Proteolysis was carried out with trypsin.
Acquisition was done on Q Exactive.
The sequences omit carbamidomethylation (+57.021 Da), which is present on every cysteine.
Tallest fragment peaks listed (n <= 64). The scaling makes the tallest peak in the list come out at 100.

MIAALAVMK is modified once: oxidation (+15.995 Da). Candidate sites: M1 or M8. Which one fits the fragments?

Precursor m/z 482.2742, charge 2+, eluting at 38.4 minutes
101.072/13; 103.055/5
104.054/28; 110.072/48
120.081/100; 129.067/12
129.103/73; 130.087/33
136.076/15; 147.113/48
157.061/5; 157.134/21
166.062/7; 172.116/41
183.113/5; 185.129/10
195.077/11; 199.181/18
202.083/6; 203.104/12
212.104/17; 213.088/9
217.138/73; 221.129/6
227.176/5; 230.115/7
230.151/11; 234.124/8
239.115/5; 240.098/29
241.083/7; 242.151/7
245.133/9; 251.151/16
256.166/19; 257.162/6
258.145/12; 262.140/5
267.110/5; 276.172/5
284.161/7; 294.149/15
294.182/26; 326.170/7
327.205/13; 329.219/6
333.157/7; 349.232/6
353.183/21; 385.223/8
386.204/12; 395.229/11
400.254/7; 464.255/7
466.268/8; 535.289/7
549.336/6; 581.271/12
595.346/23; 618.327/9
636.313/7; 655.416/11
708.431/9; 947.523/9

Ion(s) b2 at 245.133, y2 at 294.149 and y4 at 464.255: match for M8, no match for M1. Site: M8. Peptide: MIAALAVM[Oxidation]K.

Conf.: very high
Assignments:
217.14,a2
129.10,y1-H2O
147.11,y1
130.09,y1-NH3
104.05,Imm-M
256.17,int. IAA
294.15,y2
327.21,int. AALA
655.42,y7-CH4SO
230.15,y2-CH4SO
245.13,b2
400.25,y4-CH4SO
464.26,y4
329.22,y3-CH4SO